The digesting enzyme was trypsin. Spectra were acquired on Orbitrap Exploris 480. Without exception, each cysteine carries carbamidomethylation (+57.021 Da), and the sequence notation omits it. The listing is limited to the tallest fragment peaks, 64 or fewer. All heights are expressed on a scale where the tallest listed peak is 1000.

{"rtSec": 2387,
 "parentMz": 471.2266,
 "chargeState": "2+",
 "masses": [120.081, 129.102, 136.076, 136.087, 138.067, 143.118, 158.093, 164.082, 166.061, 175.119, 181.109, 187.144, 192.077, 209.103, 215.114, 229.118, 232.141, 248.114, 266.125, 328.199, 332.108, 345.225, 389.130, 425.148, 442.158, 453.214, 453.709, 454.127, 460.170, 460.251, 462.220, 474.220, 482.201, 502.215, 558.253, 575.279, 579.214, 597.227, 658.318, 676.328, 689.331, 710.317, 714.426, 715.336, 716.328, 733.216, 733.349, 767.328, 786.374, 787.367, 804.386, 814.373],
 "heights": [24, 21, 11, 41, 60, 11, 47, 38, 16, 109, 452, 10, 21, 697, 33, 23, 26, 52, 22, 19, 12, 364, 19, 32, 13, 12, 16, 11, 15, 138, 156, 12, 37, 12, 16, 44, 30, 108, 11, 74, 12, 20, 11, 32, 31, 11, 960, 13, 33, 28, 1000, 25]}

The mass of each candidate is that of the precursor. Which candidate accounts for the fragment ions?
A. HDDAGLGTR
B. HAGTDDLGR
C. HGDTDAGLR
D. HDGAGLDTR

B, peptide HAGTDDLGR.

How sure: very strong
Peak labels:
* 158.09 = y1-NH3
* 175.12 = y1
* 181.11 = a2
* 209.10 = b2
* 215.11 = y2-NH3
* 229.12 = DL internal
* 232.14 = y2
* 248.11 = b3-H2O
* 266.13 = b3
* 328.20 = y3-NH3
* 332.11 = TDD internal
* 345.23 = y3
* 389.13 = GTDD internal
* 460.25 = y4
* 462.22 = p-H2O(2+)
* 482.20 = b5
* 558.25 = y5-NH3
* 575.28 = y5
* 579.21 = b6-H2O
* 597.23 = b6
* 658.32 = y6-H2O
* 676.33 = y6
* 710.32 = b7
* 715.34 = y7-H2O
* 716.33 = y7-NH3
* 733.35 = y7
* 767.33 = b8
* 786.37 = y8-H2O
* 787.37 = y8-NH3
* 804.39 = y8